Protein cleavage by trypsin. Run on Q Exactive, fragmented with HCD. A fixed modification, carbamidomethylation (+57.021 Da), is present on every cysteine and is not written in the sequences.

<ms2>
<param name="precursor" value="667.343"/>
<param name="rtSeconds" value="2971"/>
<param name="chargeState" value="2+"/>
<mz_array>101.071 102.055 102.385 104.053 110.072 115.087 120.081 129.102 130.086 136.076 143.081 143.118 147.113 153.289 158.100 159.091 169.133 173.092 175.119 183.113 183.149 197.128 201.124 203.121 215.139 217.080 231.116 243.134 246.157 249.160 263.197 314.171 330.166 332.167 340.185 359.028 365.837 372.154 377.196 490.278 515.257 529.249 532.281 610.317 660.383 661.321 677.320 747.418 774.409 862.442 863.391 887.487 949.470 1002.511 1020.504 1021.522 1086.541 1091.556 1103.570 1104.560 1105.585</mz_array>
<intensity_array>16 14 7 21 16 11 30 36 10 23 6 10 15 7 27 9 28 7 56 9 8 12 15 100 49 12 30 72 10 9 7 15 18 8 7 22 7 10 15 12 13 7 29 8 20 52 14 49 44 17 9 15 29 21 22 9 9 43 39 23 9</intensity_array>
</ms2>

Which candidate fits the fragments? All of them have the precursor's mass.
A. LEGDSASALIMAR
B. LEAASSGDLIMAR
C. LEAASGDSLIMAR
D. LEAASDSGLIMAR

D

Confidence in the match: 99%
Assignments: 175.119 -> y1, 246.157 -> y2, 377.196 -> y3, 490.278 -> y4, 660.383 -> y6, 747.418 -> y7, 862.442 -> y8, 949.470 -> y9, 1020.504 -> y10, 1091.556 -> y11, 243.134 -> b2, 314.171 -> b3, 1002.511 -> y10-H2O, 215.139 -> a2, 102.055 -> immonium E, 104.053 -> immonium M